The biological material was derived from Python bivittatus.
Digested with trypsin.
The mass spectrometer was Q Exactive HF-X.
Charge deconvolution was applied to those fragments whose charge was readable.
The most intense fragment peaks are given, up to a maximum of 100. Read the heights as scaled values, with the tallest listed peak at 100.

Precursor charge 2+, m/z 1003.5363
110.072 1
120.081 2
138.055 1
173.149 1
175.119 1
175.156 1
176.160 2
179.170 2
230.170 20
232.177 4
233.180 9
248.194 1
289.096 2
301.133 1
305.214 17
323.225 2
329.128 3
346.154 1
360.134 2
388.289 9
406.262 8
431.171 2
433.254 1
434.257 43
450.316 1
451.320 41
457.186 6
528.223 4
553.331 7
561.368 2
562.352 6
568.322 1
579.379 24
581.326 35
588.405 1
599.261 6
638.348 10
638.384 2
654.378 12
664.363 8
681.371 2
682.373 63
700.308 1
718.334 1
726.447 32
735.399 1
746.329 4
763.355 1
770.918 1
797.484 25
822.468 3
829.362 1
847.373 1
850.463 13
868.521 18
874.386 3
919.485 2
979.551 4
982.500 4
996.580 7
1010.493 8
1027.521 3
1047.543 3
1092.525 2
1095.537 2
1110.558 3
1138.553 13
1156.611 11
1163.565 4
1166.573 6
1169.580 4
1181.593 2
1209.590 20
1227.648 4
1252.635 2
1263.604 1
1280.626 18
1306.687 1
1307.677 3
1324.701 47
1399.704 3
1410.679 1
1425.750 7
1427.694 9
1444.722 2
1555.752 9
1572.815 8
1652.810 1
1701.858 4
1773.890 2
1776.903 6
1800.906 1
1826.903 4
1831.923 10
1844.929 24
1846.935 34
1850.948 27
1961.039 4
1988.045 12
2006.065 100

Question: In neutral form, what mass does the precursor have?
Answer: Using (m/z − 1.00728) × 2, the mass is 2005.058 Da.

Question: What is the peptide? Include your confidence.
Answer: (+304.21)-EFTPAC(+57.02)QAAFQK(+304.21) [0.99]

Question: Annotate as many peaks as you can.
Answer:
F immonium 120.081
int(C(+57.02)Q) 289.096
tag ion 305.214
int(PAC(+57.02)) 329.128
int(AC(+57.02)Q) 360.134
a_1 406.262
int(AC(+57.02)QA) 431.171
b_1 434.257
y_1 451.320
int(PAC(+57.02)Q) 457.186
int(PAC(+57.02)QA) 528.223
a_2 553.331
y_2-H2O 561.368
y_2-NH3 562.352
y_2 579.379
b_2 581.326
int(PAC(+57.02)QAA) 599.261
a_3 654.378
b_3-H2O 664.363
b_3 682.373
y_3 726.447
y_4 797.484
a_5 822.468
b_5 850.463
y_5 868.521
y_6-NH3 979.551
a_6 982.500
y_6 996.580
b_6 1010.493
a_7 1110.558
b_7 1138.553
y_7 1156.611
a_8 1181.593
b_8 1209.590
y_8 1227.648
a_9 1252.635
b_9-NH3 1263.604
b_9 1280.626
y_9-NH3 1307.677
y_9 1324.701
a_10 1399.704
b_10-NH3 1410.679
y_10 1425.750
b_10 1427.694
b_11 1555.752
y_11 1572.815
parent 2006.065

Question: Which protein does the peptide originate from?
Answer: Hemoglobin subunit beta-2-like (LOC103064415, A0A9F2WLS5), residues 122 to 133.

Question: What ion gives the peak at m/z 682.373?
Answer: The peak at m/z 682.373 comes from b_3, that is, the first 3 residues (EFT), charge 1+.

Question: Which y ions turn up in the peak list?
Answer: y1, y2, y3, y4, y5, y6, y7, y8, y9, y10 and y11.

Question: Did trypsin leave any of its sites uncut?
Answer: No missed sites.